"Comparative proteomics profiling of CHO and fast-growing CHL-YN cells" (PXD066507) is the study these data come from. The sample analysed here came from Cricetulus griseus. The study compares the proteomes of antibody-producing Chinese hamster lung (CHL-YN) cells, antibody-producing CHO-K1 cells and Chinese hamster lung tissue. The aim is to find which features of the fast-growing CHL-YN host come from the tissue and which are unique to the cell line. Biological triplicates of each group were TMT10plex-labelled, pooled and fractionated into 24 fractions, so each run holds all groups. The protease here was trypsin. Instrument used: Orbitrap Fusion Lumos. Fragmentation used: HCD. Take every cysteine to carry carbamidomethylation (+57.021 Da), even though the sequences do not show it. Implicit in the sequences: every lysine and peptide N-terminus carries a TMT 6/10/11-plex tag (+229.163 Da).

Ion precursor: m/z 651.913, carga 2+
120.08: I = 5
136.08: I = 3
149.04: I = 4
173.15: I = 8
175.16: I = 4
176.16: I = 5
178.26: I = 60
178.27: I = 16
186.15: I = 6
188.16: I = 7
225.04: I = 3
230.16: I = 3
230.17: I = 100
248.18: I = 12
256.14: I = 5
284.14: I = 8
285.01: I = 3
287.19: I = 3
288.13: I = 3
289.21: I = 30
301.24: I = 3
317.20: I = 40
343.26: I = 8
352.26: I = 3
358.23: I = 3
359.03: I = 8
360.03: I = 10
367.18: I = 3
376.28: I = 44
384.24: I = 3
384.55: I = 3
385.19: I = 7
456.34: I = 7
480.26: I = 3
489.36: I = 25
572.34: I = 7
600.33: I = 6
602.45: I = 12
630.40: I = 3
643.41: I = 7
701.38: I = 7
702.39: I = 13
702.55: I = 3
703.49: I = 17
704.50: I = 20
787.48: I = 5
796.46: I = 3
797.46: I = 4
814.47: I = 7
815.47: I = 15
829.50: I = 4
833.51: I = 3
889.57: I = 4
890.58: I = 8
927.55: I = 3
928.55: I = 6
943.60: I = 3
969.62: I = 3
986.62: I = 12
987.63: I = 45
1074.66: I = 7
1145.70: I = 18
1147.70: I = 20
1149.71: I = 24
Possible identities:
#1 SPWTLLK: 99%
Modifications: only the fixed ones
Chemical formula: C57[13C]8H105N11[15N]2O14
Monoisotopic mass: 1301.8113 Da
Explained intensity: 44%
Cleavages seen: 6 of 6
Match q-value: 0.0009
Source protein: Mixed lineage kinase domain-like (Mlkl, G3I373)
Species: Cricetulus griseus
Interpreted peaks: cleaved tag (230.17), a1 (289.21), b1 (317.20), internal PWT-H2O (367.18), y1 (376.28), internal PWT (385.19), y2 (489.36), a3 (572.34), b3 (600.33), y3 (602.45), b4 (701.38), y4 (703.49), b5-H2O (796.46), b5 (814.47), y5 (889.57), b6 (927.55), y6 (986.62)